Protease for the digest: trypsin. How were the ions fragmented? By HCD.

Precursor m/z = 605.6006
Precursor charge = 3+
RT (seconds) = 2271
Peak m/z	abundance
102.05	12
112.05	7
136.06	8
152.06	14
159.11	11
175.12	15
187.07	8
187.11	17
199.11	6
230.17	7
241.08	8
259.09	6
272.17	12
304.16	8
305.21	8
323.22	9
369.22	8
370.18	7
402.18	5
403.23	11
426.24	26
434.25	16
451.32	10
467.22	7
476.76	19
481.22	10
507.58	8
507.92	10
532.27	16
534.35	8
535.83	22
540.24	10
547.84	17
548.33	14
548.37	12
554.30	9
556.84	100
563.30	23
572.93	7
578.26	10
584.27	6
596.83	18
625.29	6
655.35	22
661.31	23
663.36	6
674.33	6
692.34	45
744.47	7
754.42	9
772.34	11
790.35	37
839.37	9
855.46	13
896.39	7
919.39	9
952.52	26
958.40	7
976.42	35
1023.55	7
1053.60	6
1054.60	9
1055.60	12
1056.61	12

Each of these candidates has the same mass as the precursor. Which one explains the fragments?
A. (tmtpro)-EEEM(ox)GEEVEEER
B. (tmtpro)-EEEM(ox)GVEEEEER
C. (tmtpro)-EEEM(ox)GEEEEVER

Best fit: C
Matched b and y ions stand at 11 for A, 9 for B and 13 for C.

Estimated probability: 0.99
Ion assignments:
ion	m/z
b3	692.34
y6	790.35
y8	976.42
b2	563.30
y5	661.31
b1	434.25
y4	532.27
y1	175.12
immonium E	102.05
y6-H2O	772.34
y3	403.23
b4	839.37
y7	919.39
tag ion	305.21
y2	304.16
b5	896.39
y8-H2O	958.40
precursor-CH4SO^3	584.27
b3-H2O	674.33